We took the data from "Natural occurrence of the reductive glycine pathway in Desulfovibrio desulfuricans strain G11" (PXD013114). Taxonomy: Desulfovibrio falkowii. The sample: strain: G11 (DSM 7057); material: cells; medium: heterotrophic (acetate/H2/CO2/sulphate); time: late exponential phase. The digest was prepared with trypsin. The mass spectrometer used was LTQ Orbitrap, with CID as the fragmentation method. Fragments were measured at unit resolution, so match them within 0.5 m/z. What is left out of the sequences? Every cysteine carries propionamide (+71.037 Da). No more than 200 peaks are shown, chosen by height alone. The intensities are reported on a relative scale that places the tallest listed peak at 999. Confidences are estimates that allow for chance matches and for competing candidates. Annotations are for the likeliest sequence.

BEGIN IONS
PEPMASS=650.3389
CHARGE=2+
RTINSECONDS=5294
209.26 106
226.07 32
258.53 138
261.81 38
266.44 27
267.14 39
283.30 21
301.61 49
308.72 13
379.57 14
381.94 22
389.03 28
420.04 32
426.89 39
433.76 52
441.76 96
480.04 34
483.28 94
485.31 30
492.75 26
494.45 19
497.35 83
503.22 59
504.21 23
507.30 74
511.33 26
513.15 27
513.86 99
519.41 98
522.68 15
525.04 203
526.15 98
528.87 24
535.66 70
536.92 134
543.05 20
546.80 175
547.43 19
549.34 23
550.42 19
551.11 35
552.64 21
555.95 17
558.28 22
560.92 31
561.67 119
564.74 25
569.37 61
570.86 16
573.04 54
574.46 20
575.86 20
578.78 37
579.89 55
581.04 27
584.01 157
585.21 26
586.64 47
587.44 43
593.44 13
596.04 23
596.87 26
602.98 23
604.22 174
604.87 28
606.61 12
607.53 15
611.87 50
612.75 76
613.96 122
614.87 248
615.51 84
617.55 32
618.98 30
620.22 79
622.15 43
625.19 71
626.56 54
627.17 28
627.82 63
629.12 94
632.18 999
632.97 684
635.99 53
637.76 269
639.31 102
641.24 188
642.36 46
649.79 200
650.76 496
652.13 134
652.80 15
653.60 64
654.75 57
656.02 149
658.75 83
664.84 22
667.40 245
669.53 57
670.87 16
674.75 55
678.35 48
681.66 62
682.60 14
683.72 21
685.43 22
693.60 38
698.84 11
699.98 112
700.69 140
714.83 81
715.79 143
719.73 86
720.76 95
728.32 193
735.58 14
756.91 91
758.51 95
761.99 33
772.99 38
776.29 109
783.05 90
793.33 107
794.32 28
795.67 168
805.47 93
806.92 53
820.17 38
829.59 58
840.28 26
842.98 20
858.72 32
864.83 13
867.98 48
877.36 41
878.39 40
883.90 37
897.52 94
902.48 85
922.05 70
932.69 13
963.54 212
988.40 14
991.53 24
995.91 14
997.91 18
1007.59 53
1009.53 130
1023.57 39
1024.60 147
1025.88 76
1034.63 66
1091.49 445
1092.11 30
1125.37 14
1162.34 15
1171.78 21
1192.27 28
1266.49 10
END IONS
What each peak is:
y6+: 678.35
y7+ +D: 793.33
y9+ +GL: 963.54
y10+ +A: 1034.63
y11+ +G: 1091.49
y12++ +H: 614.87
b2+ +AH: 209.26
b6+: 507.30
b10+: 877.36
b11+ +F: 1024.60
b7-H2O+: 604.22
precursor-H2O++: 641.24
y7+ isotope: 794.32
Candidate sequences:
1. AHGAGLDLAAFEK, probability 99%
Elemental formula: C58H90N16O18 | Calculated monoisotopic mass: 1298.6619 Da | Explained intensity: 15% | Source protein: Dihydrodipicolinate reductase (Defa_22070, A0ABQ0EA83) | Location: 159-171 | Organism: Desulfovibrio falkowii | Measured neutral mass: 1298.663 Da | Order not shown by the fragments: G5-L6, L8-A10, E12-K13